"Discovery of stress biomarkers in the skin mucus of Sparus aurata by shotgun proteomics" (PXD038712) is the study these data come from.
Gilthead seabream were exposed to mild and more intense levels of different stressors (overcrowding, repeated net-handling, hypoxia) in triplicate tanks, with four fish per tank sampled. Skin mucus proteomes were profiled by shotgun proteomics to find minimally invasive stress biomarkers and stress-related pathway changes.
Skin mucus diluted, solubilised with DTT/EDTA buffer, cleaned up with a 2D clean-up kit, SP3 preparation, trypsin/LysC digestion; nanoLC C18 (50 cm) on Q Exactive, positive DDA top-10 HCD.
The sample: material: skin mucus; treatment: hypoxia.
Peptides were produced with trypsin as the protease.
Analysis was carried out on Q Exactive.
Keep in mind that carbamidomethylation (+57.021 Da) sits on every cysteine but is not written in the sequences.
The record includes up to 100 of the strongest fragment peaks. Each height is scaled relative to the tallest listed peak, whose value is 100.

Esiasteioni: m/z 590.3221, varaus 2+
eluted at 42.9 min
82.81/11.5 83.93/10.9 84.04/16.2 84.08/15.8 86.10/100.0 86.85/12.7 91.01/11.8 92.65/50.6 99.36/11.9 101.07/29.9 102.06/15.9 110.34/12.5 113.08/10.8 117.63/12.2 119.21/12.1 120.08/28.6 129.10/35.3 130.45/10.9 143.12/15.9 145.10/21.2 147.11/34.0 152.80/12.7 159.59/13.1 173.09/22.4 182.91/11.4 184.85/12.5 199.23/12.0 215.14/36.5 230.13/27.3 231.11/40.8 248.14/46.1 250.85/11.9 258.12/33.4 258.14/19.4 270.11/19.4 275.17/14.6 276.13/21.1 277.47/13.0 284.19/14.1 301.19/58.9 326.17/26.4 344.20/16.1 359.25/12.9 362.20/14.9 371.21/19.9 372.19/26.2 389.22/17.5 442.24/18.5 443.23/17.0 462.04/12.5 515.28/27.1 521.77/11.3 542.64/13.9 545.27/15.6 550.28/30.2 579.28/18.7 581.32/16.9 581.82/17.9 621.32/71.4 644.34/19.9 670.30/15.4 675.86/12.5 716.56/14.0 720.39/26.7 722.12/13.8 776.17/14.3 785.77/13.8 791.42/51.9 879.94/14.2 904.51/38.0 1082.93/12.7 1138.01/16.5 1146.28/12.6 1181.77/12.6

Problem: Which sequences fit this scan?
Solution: QFLAVASTSQK (confident)

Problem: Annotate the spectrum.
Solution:
mz,ion
84.04,immonium Q-17
84.08,immonium K-17
86.10,immonium L/I
101.07,a1
120.08,immonium F
129.10,y1-18
147.11,y1
248.14,a2
258.12,b2-18
258.14,y2-17
275.17,y2
276.13,b2
284.19,int(LAV)
362.20,y3
371.21,b3-18
372.19,b3-17
389.22,b3
442.24,b4-18
443.23,b4-17
550.28,y5
581.32,precursor-18^2+
581.82,precursor-18^2+ 13C
621.32,y6
720.39,y7
791.42,y8
904.51,y9

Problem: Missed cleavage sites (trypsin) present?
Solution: No missed sites.

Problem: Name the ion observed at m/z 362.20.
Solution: Ion y3 is the peak at m/z 362.20: the last 3 residues (SQK), charge 1+.